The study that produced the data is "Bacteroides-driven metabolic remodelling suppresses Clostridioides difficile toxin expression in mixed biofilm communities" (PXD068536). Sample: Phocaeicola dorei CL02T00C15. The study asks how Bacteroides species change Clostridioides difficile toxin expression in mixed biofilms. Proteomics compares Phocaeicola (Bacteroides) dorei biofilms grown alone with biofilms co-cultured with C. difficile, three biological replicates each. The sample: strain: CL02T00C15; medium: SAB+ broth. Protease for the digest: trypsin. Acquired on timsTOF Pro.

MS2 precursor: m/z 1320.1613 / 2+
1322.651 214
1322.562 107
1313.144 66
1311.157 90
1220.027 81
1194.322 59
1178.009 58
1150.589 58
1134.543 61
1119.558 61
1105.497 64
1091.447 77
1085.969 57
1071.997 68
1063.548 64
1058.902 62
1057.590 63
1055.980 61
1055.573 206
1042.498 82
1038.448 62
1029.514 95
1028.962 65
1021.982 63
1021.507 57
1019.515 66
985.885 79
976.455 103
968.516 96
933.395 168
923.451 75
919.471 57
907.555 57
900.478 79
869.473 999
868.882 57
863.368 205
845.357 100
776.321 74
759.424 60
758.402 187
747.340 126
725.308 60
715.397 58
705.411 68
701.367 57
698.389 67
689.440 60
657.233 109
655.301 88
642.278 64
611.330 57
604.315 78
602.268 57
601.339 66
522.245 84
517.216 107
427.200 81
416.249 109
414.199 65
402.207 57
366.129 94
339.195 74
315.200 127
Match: EASTGASGNSAPENVLVSVPQLDTAPK 0.60
Fragment ions:
315.200: y3
416.249: y4
517.216: b6
869.473: y8
933.395: b11
1055.573: y10
1311.157: precursor-H2O^2